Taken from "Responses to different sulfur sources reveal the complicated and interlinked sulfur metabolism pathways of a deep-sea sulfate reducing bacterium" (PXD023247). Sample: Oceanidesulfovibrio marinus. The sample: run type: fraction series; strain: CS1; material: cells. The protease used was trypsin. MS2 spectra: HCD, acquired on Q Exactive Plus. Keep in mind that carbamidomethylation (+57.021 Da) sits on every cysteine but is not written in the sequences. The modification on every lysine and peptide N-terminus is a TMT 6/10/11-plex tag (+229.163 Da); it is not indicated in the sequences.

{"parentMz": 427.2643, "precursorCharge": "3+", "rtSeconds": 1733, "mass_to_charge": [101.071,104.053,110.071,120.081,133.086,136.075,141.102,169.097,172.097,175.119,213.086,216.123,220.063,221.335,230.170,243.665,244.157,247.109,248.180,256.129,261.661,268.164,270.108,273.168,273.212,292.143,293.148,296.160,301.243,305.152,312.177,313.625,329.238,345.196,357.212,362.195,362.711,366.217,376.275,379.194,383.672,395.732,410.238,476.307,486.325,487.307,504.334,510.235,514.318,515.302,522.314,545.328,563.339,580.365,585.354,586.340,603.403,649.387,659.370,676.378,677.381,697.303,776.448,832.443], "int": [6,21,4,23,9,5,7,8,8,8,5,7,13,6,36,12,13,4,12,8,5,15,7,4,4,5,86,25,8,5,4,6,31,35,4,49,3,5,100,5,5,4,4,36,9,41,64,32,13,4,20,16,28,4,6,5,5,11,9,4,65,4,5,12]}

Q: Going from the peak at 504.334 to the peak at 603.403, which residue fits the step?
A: That is a gap of 99.069, so it matches valine (V) (residue mass 99.068).

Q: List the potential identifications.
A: VFSNVQK (prob. 0.99)

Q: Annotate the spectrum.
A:
m/z 376.28: y(1)
m/z 504.33: y(2)
m/z 603.40: y(3)
m/z 329.24: b(1)
m/z 476.31: b(2)
m/z 563.34: b(3)
m/z 677.38: b(4)
m/z 776.45: b(5)
m/z 486.33: y(2)-H2O
m/z 487.31: y(2)-NH3
m/z 244.16: y(2)-NH3^2
m/z 545.33: b(3)-H2O
m/z 659.37: b(4)-H2O
m/z 301.24: a(1)
m/z 649.39: a(4)
m/z 101.07: Imm-Q
m/z 120.08: Imm-F
m/z 230.17: intact tag

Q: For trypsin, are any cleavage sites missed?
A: Zero missed sites.